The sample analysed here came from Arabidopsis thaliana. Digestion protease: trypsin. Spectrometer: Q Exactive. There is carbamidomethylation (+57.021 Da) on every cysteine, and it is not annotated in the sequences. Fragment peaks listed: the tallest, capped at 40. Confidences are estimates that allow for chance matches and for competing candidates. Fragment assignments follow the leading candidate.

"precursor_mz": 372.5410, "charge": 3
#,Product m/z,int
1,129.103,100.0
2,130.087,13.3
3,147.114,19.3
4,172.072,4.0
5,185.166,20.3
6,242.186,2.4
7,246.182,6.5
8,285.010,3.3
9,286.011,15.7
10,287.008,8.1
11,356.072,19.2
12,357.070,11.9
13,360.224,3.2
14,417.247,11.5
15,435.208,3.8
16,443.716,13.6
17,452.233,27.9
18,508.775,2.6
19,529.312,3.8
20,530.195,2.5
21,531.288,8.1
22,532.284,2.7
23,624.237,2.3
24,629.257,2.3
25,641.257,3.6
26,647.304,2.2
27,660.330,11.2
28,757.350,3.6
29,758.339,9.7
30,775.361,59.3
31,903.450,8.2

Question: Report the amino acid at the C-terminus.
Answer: K (lysine).

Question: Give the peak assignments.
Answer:
147.114	y1 +K
246.182	y2 +V
360.224	y3 +N
417.247	y4 +G
531.288	y5 +N
660.330	y6 +E
775.361	y7 +D
903.450	y8 +K
452.233	y8 2+
508.775	y9 2+ +I
129.103	y1-H2O
130.087	y1-NH3
757.350	y7-H2O
758.339	y7-NH3
443.716	y8-NH3 2+
185.166	a2
172.072	NG internal
242.186	IK internal

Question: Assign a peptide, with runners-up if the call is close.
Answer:
  VIKDENGNVK [99%]

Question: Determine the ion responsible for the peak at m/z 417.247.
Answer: The peak at m/z 417.247 is assigned to y4, which represents the last 4 residues (GNVK), charge 1+.

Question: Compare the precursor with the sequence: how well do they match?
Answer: Theoretical m/z = 372.5400, thus error = +2.6 ppm.

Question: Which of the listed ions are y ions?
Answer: y1, y2, y3, y4, y5, y6, y7, y8 and y9.